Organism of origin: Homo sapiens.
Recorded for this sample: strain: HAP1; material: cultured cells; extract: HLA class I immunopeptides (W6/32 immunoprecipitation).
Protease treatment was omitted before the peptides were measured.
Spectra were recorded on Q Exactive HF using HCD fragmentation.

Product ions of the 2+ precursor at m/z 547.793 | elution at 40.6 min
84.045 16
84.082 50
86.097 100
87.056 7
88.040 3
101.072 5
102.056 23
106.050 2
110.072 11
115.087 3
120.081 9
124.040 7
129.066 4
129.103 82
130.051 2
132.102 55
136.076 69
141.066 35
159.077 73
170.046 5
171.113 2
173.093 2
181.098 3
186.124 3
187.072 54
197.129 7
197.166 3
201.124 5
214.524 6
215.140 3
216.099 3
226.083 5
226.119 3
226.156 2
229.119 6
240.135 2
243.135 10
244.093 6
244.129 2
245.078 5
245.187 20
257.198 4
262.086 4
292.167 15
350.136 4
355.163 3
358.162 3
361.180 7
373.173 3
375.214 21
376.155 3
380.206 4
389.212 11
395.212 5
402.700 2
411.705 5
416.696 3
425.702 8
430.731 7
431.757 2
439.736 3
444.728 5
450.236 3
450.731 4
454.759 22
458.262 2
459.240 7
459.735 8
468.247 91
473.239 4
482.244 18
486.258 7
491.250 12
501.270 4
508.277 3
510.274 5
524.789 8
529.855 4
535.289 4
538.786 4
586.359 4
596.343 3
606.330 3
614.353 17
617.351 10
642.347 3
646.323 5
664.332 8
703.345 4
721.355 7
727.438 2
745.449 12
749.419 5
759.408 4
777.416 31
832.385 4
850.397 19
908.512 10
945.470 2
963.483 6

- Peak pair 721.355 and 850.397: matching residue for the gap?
  The match is glutamate (E): gap 129.042, residue mass 129.043.

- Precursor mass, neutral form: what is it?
  It comes to 1093.571 Da, via (m/z − 1.00728) × 2.

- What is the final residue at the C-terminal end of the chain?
  Leucine or isoleucine, i.e. L/I.

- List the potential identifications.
  GEYKKDELL
Match confidence: 99%

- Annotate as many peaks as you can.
  Imm-E-H2O 84.045
Imm-K-NH3 84.082
Imm-L/I 86.097
Imm-D 88.040
Imm-E 102.056
y1 132.102
Imm-Y 136.076
a2 159.077
b2 187.072
internal EL-CO 215.140
internal EL 243.135
internal KD 244.129
internal DE 245.078
y2 245.187
internal KK 257.198
internal YK 292.167
b3 350.136
internal KDE-H2O 355.163
internal DEL 358.162
b6²⁺ 361.180
internal KDE 373.173
b7-H2O²⁺ 416.696
b7²⁺ 425.702
y7²⁺ 454.759
b8-H2O²⁺ 473.239
b8²⁺ 482.244
internal KDEL 486.258
internal KKDE 501.270
y8-H2O²⁺ 510.274
internal YKKD 535.289
precursor-H2O²⁺ 538.786
b5 606.330
y5 617.351
b6-H2O 703.345
b6 721.355
y6-H2O 727.438
y6 745.449
b7-H2O 832.385
b7 850.397
y7 908.512
b8-H2O 945.470
b8 963.483

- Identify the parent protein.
  Poly [ADP-ribose] polymerase tankyrase-1 (TNKS, O95271), residues 332 to 340 (not unique: other genes encoding it, 1).